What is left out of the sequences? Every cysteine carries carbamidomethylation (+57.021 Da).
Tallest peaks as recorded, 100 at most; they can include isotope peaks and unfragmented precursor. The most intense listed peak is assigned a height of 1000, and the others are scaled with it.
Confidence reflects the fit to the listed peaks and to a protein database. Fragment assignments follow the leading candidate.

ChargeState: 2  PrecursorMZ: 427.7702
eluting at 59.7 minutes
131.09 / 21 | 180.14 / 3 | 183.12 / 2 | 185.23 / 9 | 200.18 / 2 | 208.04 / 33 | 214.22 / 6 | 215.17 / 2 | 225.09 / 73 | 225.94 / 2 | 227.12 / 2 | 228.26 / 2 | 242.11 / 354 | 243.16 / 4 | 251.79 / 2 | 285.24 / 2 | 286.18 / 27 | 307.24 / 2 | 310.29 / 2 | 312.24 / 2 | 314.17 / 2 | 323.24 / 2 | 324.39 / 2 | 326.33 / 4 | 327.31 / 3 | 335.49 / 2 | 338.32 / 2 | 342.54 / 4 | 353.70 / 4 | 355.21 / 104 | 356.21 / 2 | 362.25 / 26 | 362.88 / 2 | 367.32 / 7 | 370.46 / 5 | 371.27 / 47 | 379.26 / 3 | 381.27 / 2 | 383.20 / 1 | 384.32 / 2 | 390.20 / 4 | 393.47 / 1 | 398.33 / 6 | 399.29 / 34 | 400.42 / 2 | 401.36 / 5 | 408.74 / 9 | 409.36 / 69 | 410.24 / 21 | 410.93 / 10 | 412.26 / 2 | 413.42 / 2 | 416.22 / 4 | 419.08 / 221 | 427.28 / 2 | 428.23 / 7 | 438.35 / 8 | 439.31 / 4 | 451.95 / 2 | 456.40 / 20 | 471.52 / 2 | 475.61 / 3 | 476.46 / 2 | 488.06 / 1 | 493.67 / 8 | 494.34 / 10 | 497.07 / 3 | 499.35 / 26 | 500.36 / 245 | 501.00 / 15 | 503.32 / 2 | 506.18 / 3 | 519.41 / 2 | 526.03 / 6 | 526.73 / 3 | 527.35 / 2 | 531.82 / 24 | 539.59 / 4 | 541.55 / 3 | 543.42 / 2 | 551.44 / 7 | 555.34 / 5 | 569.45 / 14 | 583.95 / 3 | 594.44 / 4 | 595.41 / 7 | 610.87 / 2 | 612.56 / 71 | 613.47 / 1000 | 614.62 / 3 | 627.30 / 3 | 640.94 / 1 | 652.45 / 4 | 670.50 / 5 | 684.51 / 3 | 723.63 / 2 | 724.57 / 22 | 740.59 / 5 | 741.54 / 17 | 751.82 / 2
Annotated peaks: y2 +TR(+10.01) at 286.18; y3 +L at 399.29; y4 +T at 500.36; y5 +I at 613.47; y6²⁺ +Q at 371.27; b2 +LQ at 242.11; b3 +I at 355.21; b4 +T at 456.40; y6-NH3 at 724.57; y6-H2O²⁺ at 362.25; b2-NH3 at 225.09; parent-H2O²⁺ at 419.08; b3 13C at 356.21; y3 13C at 400.42; y5 13C at 614.62
Candidates:
1. LQITLTR(+10.01), probability 99%
PTMs: a heavy SILAC label on R7
Elemental formula: C31[13C]6H69N7[15N]4O11
Mass error: -0.3 ppm
Backbone bonds with an ion: 5 of 6
Source protein: Large ribosomal subunit protein uL30 (rpmD, A6QJ74)
Position in protein: 4-10
Protein's organism: Staphylococcus aureus
Precursor neutral mass: 853.526 Da

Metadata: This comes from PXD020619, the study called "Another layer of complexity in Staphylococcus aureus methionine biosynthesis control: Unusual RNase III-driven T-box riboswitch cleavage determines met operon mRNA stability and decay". The biological source of the sample is Staphylococcus aureus subsp. aureus str. Newman. Digestion enzyme: trypsin. The spectra were recorded with CID fragmentation. Fragments were measured at unit resolution, so match them within 0.5 m/z.